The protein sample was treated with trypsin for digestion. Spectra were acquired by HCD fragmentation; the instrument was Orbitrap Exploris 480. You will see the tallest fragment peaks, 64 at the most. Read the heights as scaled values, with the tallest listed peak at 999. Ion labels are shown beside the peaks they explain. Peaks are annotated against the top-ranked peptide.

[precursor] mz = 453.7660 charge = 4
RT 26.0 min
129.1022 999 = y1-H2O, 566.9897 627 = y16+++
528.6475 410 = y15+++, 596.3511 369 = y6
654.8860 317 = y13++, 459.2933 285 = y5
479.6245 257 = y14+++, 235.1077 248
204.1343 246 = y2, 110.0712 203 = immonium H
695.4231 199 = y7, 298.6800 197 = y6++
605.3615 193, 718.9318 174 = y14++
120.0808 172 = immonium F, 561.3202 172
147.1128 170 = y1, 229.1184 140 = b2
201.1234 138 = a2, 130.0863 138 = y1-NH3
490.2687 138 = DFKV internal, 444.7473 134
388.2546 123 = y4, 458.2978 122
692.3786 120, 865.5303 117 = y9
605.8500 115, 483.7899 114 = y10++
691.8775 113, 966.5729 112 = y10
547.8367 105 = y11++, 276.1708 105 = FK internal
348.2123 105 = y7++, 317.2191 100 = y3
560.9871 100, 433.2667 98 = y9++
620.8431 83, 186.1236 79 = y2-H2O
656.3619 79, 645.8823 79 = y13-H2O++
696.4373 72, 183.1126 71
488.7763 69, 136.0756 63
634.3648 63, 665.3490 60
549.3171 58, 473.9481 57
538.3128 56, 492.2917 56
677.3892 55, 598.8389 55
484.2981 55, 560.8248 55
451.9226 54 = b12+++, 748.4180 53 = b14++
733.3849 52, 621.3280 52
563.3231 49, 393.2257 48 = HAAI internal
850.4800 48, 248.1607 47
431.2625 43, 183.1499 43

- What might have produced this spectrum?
  IDFKVDKTGIVHAAIGK [0.99]

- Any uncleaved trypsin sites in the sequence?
  It contains 2, located after K4 and K7.